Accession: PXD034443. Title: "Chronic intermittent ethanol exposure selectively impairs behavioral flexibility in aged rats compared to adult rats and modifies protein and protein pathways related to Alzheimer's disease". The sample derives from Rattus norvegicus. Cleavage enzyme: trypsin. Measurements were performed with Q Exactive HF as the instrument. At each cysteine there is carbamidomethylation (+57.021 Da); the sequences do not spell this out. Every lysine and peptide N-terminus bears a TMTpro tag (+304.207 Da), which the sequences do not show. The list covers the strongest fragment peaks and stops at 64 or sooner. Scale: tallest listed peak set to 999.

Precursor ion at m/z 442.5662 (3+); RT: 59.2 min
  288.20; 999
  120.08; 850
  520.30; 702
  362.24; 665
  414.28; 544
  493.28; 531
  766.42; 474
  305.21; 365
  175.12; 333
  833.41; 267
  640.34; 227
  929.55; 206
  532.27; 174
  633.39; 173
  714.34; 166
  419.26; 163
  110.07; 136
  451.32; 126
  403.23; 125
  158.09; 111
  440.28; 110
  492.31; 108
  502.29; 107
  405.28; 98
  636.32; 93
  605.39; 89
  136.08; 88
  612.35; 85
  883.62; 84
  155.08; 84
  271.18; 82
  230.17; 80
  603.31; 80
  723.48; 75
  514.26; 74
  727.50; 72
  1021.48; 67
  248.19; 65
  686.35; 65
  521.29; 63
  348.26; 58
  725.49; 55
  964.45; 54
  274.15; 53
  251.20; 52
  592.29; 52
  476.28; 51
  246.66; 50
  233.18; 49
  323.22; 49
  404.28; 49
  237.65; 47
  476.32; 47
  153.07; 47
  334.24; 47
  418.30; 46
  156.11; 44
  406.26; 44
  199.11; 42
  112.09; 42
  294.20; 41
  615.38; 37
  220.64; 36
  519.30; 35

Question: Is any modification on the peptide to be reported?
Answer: Yes - dehydration on T4.

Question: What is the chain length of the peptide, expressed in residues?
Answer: Residues: 9.

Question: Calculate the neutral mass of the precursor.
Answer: Mass (neutral) 1324.677 Da, computed as (m/z − 1.00728) × 3.

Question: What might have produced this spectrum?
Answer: GMFT[Dehydrated]AEDLR
Probability: 0.90

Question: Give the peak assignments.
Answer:
* 112.09 = Imm-R-NH3
* 120.08 = Imm-F
* 155.08 = T[Dehydrated]A internal
* 158.09 = y1-NH3
* 175.12 = y1
* 271.18 = y2-NH3
* 288.20 = y2
* 305.21 = whole tag
* 334.24 = a1
* 362.24 = b1
* 403.23 = y3
* 493.28 = b2
* 514.26 = y4-H2O
* 532.27 = y4
* 603.31 = y5
* 612.35 = a3
* 640.34 = b3
* 686.35 = y6
* 833.41 = y7
* 964.45 = y8